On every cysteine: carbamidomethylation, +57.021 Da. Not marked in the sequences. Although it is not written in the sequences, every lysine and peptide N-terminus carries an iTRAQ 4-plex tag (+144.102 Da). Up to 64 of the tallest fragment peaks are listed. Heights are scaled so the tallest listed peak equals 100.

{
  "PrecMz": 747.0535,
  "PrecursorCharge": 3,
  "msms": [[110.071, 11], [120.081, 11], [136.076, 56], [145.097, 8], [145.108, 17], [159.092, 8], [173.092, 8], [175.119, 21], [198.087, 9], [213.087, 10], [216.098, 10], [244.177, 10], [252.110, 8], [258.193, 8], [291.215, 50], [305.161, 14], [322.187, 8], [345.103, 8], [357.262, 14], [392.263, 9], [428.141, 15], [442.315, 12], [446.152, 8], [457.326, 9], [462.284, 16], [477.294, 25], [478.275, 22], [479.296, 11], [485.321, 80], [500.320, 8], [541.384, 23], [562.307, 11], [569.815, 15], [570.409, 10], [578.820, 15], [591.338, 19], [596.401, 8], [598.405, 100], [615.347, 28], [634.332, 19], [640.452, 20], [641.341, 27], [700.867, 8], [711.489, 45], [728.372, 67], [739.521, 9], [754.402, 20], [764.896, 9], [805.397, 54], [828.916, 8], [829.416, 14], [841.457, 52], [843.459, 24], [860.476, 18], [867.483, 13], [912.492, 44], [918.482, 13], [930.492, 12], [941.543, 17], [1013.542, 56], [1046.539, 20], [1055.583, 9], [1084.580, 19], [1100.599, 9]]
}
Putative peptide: FGIGDGNLQYYLYNWK
Confidence: firm, 99%
Next best: none
Mods: only the fixed ones; Elemental formula: C102[13C]6H151N23[15N]2O27; Calculated mass: 2238.1353 Da; Error: +1.5 ppm; Backbone bonds with an ion: 10 of 15; Protein's organism: Mus musculus; Measured neutral mass: 2238.139 Da; Order not shown by the fragments: F1-I3, G4-D5, G6-N7
Identified fragments: imm(F) at 120.08, imm(Y) at 136.08, cleaved tag at 145.11, imm(W) at 159.09, y1 at 291.22, b3 at 462.28, y2 at 477.29, y3 at 591.34, b5 at 634.33, y4 at 754.40, b7 at 805.40, y5 at 867.48, b8 at 918.48, b9 at 1046.54

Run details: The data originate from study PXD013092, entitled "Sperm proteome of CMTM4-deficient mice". Species of origin: Mus musculus. Experimental condition: material: sperm; itraq mix: Cmtm4 knockout and wild type. The digest was prepared with trypsin. Run on Q Exactive.